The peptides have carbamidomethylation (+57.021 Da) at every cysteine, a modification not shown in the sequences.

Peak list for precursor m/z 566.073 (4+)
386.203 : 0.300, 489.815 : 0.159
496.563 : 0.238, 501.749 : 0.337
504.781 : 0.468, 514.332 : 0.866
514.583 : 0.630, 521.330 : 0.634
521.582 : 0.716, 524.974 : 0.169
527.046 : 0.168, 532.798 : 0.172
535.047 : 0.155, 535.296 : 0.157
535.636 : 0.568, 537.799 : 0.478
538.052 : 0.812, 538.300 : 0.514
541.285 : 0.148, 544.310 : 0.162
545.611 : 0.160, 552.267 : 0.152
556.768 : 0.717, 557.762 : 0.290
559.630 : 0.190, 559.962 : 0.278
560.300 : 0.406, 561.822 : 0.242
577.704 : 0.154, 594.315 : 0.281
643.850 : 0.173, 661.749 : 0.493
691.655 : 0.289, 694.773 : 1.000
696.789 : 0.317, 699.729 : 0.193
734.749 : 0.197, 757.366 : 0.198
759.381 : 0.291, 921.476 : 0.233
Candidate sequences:
- RRIPGAPNLVAASGGGRQRQSL, 60%
Neutral mass: 2260.263 Da
Labelled peaks: {"527.046": "y21^4+", "544.310": "b17^3+", "561.822": "precursor-17^4+", "594.315": "y12^2+", "643.850": "y13^2+"}

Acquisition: Species sampled: Chlamydomonas reinhardtii. Co-fractionation and crosslinking mass spectrometry to discover conserved protein complexes in Chlamydomonas reinhardtii. A native cell extract was separated by size exclusion chromatography. Each fraction was crosslinked with DSSO and digested with trypsin or chymotrypsin, and each digest was run twice. Sample conditions: run type: fraction series; strain: UTEX 90; material: whole-cell native extract; treatment: DSSO crosslinking (0.5 mM, 1 hour); extract: size exclusion chromatography fraction of native extract; fraction: SEC fraction 16. For digestion, chymotrypsin was used. Spectra were acquired by CID fragmentation; the instrument was Orbitrap Fusion Lumos.